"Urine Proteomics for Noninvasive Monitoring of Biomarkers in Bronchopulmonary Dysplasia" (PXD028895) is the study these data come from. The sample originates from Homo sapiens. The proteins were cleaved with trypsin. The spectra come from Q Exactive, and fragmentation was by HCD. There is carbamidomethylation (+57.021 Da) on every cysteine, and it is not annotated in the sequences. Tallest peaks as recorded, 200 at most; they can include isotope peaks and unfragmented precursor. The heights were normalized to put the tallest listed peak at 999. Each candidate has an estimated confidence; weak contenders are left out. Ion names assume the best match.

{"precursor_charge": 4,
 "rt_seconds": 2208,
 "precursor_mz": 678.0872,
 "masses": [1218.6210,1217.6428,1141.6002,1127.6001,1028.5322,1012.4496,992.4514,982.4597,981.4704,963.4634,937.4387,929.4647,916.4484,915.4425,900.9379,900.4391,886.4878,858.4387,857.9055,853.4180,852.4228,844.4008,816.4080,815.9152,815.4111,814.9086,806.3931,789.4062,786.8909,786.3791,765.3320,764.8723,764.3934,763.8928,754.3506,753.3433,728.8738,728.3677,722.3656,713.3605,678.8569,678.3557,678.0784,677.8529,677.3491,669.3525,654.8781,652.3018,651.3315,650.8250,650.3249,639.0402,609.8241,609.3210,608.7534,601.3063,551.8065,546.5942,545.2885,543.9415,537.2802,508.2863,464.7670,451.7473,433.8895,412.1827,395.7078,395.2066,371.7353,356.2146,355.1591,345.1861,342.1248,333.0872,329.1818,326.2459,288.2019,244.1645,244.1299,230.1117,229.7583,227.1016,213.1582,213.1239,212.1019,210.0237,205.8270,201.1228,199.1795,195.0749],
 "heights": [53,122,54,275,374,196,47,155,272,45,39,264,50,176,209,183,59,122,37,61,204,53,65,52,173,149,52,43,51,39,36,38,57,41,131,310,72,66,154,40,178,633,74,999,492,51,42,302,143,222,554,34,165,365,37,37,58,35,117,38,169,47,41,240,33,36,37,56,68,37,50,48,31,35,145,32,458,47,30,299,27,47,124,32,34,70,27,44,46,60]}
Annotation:
mz,ion
652.3018,y5
753.3433,y6
852.4228,y7
981.4704,y8
789.4062,b7
395.2066,b7²⁺
451.7473,b8²⁺
508.2863,b9²⁺
551.8065,b10²⁺
1217.6428,b11
609.3210,b11²⁺
722.3656,b13²⁺
786.8909,b14²⁺
815.4111,b15²⁺
543.9415,b15³⁺
929.4647,b17²⁺
963.4634,y8-H2O
329.1818,b6-H2O²⁺
713.3605,b13-H2O²⁺
806.3931,b15-H2O²⁺
395.7078,b7²⁺ M+1
609.8241,b11²⁺ M+1
754.3506,y6 M+1
815.9152,b15²⁺ M+1
Interpretation: HRQGPVNLLSDPEQ[Deamidated]GVEVTGQYER (90%); HRQGPVNLLSDPEQGVEVTGQYER at M+1 (5%)
The extra dalton could be deamidation or an isotope peak.
PTMs: deamidation on Q14
Theoretical neutral mass: 2708.3154 Da
Intensity explained: 29%
Cleavages seen: 12 of 23
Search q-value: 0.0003
Source protein: Inter-alpha-trypsin inhibitor heavy chain H4 (ITIH4, Q14624)
Observed mass: 2708.320 Da